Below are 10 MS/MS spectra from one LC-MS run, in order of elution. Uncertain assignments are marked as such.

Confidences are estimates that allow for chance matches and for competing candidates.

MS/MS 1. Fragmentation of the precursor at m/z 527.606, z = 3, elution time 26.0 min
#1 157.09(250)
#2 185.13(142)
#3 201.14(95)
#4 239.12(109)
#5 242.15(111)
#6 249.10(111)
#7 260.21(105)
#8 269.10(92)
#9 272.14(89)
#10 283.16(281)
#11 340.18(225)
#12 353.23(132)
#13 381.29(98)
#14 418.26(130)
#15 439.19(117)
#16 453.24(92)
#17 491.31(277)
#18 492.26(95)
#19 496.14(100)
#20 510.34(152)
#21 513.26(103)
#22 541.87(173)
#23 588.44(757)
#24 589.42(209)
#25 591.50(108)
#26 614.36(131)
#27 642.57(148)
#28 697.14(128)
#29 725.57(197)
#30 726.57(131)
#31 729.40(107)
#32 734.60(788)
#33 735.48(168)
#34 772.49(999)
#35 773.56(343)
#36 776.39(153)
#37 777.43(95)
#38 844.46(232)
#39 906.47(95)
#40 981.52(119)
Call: IGQTVTHN[+0.9840]DTPQIR
Conf.: almost certain, 98%
Runners-up: none in contention
Order not shown by the fragments: G2-T4, P11-R14
Fragment annotation: 513.26 = y4, 614.36 = y5, 729.40 = y6, 844.46 = y7, 981.52 = y8, 491.31 = y8 2+, 541.87 = y9 2+, 591.50 = y10 2+, 734.60 = y13 2+, 157.09 = y1-H2O, 725.57 = y13-H2O 2+

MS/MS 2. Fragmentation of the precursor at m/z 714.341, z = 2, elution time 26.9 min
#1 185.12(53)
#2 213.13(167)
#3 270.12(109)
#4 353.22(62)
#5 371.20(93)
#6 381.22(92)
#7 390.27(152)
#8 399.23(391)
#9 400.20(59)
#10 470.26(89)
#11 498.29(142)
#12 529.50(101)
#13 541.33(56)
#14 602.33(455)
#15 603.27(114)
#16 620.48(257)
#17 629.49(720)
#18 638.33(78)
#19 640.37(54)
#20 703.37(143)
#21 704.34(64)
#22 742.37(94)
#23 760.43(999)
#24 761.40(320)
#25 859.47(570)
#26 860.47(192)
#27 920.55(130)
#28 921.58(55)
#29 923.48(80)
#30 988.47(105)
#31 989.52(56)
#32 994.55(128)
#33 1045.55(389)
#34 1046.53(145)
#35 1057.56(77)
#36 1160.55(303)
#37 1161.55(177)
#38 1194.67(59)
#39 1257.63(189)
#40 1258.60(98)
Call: GLPN[+0.9840]GEVGTPDNTR
Conf.: highly likely, 95%
Runners-up: none in contention
Order not shown by the fragments: G1-L2, N12-R14
Fragment annotation: 390.27 = y3, 602.33 = y5, 703.37 = y6, 760.43 = y7, 859.47 = y8, 988.47 = y9, 1045.55 = y10, 1160.55 = y11, 1257.63 = y12, 629.49 = y12 2+, 923.48 = b10, 742.37 = y7-H2O, 620.48 = y12-H2O 2+, 541.33 = a6, 640.37 = a7, 603.27 = y5 M+1, 704.34 = y6 M+1, 761.40 = y7 M+1, 860.47 = y8 M+1, 989.52 = y9 M+1, 1046.53 = y10 M+1, 1161.55 = y11 M+1, 1258.60 = y12 M+1

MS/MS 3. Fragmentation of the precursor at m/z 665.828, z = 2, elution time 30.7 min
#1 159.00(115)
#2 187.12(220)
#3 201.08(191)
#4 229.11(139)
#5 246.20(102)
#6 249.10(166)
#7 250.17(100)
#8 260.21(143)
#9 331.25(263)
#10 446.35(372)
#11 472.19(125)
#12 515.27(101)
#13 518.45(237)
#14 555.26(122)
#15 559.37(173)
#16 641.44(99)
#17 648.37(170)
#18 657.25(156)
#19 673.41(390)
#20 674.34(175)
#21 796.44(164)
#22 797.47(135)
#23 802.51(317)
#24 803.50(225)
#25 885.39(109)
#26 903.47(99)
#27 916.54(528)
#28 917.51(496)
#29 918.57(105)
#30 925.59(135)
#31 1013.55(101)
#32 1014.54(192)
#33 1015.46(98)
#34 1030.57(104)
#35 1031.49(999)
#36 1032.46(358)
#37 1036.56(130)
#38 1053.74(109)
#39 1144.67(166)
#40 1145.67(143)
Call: ADLN[+0.9840]NENLDALK
Conf.: about even, 40%
Runners-up: ADLNNEN[+0.9840]LDALK (less likely, 35%); ADLNN[+0.9840]ENLDALK (less likely, 20%)
Positional isomers that this scan does not fully resolve.
Fragment annotation (best match): 260.21 = y2, 331.25 = y3, 446.35 = y4, 559.37 = y5, 673.41 = y6, 802.51 = y7, 916.54 = y8, 1031.49 = y9, 1144.67 = y10, 187.12 = b2, 885.39 = b8, 1013.55 = y9-H2O, 1014.54 = y9-NH3, 159.00 = a2, 674.34 = y6 M+1, 1015.46 = y9-NH3 M+1, 1032.46 = y9 M+1, 1145.67 = y10 M+1

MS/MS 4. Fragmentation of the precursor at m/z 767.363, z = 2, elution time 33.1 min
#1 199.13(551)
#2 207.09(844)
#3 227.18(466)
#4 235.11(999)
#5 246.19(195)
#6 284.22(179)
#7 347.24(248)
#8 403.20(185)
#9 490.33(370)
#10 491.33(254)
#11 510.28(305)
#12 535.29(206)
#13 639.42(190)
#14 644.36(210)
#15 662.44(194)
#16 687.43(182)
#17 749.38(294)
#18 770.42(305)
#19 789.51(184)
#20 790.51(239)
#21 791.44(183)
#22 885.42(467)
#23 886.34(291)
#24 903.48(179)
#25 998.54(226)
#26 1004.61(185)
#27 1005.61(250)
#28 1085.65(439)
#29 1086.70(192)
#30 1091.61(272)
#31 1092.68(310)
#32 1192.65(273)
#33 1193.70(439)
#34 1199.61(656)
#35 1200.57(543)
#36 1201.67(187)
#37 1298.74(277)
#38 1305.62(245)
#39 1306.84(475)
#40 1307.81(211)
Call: AYVN[+0.9840]SLDMEYTVK
Conf.: more likely than not, 65%
Runners-up: AYVNSLDMEYTVK via the M+1 peak (less likely, 20%)
Deamidation and a 13C precursor both add about 1 Da.
Fragment annotation (best match): 246.19 = y2, 347.24 = y3, 510.28 = y4, 639.42 = y5, 770.42 = y6, 885.42 = y7, 998.54 = y8, 1085.65 = y9, 1200.57 = y10, 235.11 = b2, 207.09 = a2, 886.34 = y7 M+1, 1086.70 = y9 M+1, 1201.67 = y10 M+1

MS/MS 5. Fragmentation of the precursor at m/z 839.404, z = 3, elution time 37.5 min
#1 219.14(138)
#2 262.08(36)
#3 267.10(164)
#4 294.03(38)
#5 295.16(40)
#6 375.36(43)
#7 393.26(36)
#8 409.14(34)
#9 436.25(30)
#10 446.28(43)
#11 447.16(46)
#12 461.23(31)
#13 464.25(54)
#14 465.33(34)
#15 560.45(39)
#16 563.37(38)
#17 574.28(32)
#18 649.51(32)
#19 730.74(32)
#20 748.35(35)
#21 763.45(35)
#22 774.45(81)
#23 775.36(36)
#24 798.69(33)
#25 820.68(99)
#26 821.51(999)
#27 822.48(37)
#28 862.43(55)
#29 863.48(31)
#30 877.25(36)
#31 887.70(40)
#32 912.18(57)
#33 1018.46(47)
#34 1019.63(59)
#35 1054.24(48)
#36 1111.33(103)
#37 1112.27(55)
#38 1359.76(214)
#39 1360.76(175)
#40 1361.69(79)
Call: YMNANVAGVHVPDEMIAELQADK via the M+1 peak
Conf.: almost certain, 98%
Runners-up: none in contention
Order not shown by the fragments: Y1-M2, A4-V6, A7-G8, H10-V11, P12-M15, A17-L19, Q20-A21, D22-K23
Fragment annotation: 262.08 = y2, 461.23 = y4, 774.45 = y7, 887.70 = y8, 1359.76 = y12, 798.69 = y14 2+, 912.18 = y17 2+, 1054.24 = y20 2+, 1111.33 = y21 2+, 295.16 = b2, 409.14 = b3, 821.51 = b8, 862.43 = b16-H2O 2+, 267.10 = a2, 775.36 = y7 M+1, 822.48 = b8 M+1, 1360.76 = y12 M+1

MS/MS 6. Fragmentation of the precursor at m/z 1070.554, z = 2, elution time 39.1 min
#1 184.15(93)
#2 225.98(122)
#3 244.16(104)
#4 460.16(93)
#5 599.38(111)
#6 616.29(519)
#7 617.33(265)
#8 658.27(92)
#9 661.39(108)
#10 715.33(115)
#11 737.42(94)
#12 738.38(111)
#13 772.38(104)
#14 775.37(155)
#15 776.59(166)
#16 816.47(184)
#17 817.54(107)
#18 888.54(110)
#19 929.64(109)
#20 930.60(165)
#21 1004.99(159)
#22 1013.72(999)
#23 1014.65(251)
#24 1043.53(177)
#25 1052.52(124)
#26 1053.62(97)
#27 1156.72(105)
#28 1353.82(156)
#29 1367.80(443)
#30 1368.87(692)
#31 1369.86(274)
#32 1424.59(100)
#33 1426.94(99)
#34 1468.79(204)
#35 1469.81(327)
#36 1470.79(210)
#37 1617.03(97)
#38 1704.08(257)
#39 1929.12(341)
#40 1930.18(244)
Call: no reliable match

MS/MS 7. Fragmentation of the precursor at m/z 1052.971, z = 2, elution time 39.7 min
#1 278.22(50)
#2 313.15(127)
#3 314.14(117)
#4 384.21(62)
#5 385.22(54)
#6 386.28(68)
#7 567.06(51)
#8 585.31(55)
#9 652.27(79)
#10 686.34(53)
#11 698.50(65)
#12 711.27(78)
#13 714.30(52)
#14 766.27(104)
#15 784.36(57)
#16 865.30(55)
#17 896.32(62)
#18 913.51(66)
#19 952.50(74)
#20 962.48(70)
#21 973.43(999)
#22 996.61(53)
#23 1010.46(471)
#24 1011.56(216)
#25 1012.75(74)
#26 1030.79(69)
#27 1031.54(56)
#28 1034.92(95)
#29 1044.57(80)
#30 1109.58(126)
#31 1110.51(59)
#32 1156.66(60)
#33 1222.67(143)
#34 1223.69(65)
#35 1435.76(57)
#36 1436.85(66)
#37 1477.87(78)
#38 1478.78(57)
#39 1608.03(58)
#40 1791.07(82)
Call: N[+0.9840]SSDTYDVLVPSDYMIER
Conf.: more likely than not, 70%
Runners-up: none in contention
Fragment annotation: 711.27 = y5, 913.51 = y7, 1010.46 = y8, 1109.58 = y9, 1222.67 = y10, 1436.85 = y12, 784.36 = b7, 996.61 = b9, 896.32 = y7-NH3, 652.27 = b6-NH3, 766.27 = b7-H2O, 865.30 = b8-H2O, 1011.56 = y8 M+1, 1110.51 = y9 M+1, 1223.69 = y10 M+1

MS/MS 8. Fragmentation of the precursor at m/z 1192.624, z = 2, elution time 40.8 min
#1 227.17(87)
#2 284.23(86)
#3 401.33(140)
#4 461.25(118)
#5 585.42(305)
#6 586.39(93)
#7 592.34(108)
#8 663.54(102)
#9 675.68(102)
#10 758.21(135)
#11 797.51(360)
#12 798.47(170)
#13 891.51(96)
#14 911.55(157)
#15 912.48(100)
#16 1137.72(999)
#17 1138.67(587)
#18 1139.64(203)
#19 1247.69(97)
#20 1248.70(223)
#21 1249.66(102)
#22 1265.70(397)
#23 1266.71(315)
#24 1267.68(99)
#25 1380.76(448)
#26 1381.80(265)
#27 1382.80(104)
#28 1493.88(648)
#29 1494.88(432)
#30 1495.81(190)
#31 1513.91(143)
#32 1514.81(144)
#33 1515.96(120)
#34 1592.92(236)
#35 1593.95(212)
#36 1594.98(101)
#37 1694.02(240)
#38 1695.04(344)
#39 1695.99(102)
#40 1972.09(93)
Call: LLGEN[+0.9840]YTVLDQPENPDAILLR
Conf.: highly likely, 90%
Runners-up: none in contention
Order not shown by the fragments: N5-Y6, P12-E13, P15-D16, A17-I18, L19-R21
Fragment annotation: 401.33 = y3, 585.42 = y5, 797.51 = y7, 911.55 = y8, 1137.72 = y10, 1265.70 = y11, 1380.76 = y12, 1493.88 = y13, 1592.92 = y14, 1694.02 = y15, 1972.09 = y17, 227.17 = b2, 284.23 = b3, 891.51 = b8, 1247.69 = b11, 1248.70 = y11-NH3, 586.39 = y5 M+1, 798.47 = y7 M+1, 912.48 = y8 M+1, 1138.67 = y10 M+1, 1249.66 = y11-NH3 M+1, 1266.71 = y11 M+1, 1381.80 = y12 M+1, 1494.88 = y13 M+1, 1593.95 = y14 M+1

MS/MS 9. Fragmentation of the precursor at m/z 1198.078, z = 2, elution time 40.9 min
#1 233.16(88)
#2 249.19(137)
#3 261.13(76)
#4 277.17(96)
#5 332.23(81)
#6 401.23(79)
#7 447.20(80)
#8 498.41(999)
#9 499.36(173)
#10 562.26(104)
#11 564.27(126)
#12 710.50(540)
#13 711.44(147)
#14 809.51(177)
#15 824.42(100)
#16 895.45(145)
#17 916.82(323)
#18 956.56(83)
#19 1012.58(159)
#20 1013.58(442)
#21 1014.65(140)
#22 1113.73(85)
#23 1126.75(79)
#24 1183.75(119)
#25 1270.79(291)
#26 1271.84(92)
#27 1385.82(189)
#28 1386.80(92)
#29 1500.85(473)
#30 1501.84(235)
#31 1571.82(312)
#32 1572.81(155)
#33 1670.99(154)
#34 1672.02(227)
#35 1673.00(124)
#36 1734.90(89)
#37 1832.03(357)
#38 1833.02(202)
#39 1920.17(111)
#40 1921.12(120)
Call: YLDGDPYAN[+0.9840]DSGIGFVPDPIIR
Conf.: highly likely, 95%
Runners-up: none in contention
Order not shown by the fragments: Y1-L2, D3-D5, P17-D18, I20-R22
Fragment annotation: 401.23 = y3, 498.41 = y4, 710.50 = y6, 809.51 = y7, 956.56 = y8, 1013.58 = y9, 1126.75 = y10, 1183.75 = y11, 1270.79 = y12, 1385.82 = y13, 1500.85 = y14, 1571.82 = y15, 1734.90 = y16, 1832.03 = y17, 916.82 = y17 2+, 277.17 = b2, 564.27 = b5, 824.42 = b7, 895.45 = b8, 249.19 = a2, 499.36 = y4 M+1, 711.44 = y6 M+1, 1014.65 = y9 M+1, 1271.84 = y12 M+1, 1386.80 = y13 M+1, 1501.84 = y14 M+1, 1572.81 = y15 M+1, 1833.02 = y17 M+1

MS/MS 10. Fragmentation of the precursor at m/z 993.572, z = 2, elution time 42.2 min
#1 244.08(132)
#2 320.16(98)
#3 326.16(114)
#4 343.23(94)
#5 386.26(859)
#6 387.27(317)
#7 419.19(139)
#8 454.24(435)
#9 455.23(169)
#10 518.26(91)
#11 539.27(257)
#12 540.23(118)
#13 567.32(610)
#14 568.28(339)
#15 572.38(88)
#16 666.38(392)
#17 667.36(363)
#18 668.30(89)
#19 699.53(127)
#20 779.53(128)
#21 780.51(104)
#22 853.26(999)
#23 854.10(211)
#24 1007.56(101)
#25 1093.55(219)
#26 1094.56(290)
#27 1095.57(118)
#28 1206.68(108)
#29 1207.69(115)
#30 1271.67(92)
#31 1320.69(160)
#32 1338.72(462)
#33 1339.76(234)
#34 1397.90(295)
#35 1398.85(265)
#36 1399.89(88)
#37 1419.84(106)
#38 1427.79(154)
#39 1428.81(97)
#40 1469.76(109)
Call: PIAPPIPGLSEAQNVLTLR
Conf.: less likely, 25%
Runners-up: none in contention
Fragment annotation: 1397.90 = y13, 699.53 = y13 2+, 853.26 = y16 2+, 1271.67 = b13, 1398.85 = y13 M+1

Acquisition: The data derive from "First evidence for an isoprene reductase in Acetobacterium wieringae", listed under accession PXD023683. The sample: organism: enrichment culture (Acetobacterium wieringae and Comamonas sp.); material: cells; medium: H2/bicarbonate minimal medium; treatment: no isoprene; time: 10 days. Enzymatic digestion was performed using trypsin. Recorded with HCD fragmentation (instrument: Orbitrap Fusion Lumos). Fragment m/z values are accurate only to about 0.5.